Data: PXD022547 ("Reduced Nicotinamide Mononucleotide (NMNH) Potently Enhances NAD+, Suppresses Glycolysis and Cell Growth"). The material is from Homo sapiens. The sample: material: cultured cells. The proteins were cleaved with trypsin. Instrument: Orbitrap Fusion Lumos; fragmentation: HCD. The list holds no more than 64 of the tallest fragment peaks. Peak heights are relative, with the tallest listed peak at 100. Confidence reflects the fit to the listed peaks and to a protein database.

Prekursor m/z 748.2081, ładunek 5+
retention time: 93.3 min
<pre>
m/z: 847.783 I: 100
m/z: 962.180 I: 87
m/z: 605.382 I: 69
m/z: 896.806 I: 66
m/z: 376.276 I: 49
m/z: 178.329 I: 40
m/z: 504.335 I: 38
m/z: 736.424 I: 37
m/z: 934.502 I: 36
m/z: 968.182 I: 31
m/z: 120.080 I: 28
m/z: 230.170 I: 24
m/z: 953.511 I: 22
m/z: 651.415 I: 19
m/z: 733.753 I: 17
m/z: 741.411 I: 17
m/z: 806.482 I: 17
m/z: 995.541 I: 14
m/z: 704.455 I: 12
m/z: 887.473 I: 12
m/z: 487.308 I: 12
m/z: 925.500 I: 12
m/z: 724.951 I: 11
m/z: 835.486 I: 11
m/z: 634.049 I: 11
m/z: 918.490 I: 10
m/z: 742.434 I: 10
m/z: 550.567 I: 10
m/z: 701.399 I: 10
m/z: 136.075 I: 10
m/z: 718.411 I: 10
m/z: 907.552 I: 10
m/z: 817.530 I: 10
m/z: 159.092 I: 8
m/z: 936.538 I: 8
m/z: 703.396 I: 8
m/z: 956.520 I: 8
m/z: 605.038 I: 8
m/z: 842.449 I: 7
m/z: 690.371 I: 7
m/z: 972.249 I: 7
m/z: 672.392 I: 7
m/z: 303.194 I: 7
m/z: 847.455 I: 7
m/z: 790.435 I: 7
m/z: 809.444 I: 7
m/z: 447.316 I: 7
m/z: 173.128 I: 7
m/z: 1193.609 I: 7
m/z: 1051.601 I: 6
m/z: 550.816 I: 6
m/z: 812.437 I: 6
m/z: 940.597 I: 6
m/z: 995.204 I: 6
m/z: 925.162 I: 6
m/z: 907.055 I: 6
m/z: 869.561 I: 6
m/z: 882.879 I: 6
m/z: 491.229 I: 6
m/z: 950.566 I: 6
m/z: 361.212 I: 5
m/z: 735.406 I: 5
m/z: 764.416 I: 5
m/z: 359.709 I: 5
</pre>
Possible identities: {"[TMT6plex]-MISEIDK[TMT6plex]EGTGK[TMT6plex]MNFGDFLTVMTQK[TMT6plex]": 0.99}
Monoisotopic mass: 3736.0061 Da; Share of listed intensity explained: 55%; Protein match: Centrin-2 (CETN2, P41208); Species: Homo sapiens; Neutral mass: 3736.004 Da
Peaks accounted for:
376.276: y1
504.335: y2
605.382: y3
303.194: y3 2+
736.424: y4
835.486: y5
936.538: y6
361.212: b1
690.371: b4
918.490: b6
703.396: b13 3+
741.411: b14 3+
790.435: b15 3+
809.444: b16 3+
847.783: b17 3+
896.806: b18 3+
934.502: b19 3+
968.182: b20 3+
487.308: y2-NH3
718.411: y4-H2O
359.709: y4-H2O 2+
120.080: immonium F
230.170: tag ion